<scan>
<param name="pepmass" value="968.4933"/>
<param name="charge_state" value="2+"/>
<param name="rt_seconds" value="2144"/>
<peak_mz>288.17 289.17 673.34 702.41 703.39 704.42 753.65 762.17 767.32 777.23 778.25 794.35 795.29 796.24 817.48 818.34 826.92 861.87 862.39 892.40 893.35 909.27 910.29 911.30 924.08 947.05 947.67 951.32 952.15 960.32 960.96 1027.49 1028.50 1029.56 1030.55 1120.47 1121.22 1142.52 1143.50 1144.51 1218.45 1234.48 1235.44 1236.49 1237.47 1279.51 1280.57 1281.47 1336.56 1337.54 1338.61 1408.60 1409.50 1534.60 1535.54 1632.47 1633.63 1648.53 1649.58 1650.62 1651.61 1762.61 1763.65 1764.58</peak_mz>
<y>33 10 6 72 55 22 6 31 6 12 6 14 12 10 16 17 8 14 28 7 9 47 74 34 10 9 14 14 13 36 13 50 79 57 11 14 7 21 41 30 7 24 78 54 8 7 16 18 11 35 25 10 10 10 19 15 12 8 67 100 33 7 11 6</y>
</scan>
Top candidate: TLAENAGHDPIDSLVDLR
Probability: 99%
Modified residues: none | Calculated mass: 1934.9698 Da | Mass error: +1.2 ppm | Bond coverage: 10 of 17 | Precursor neutral mass: 1934.972 Da
Labelled peaks:
1650.62	y15
702.41	y6
1027.49	y9
909.27	b9
960.32	precursor-NH3^2
288.17	y2
1651.61	y15 13C
1234.48	b12
1142.52	y10
817.48	y7
861.87	y16^2
794.35	b8
777.23	b8-NH3
1336.56	y12
1279.51	y11
892.40	b9-NH3
767.32	b15^2
778.25	b8-NH3 13C

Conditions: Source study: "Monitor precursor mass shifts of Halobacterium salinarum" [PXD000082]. Species listed for the study: Halobacterium salinarum and Homo sapiens. Digestion: trypsin. Fragmentation by CID; spectra measured on LTQ Orbitrap. Fragment m/z values are accurate only to about 0.5.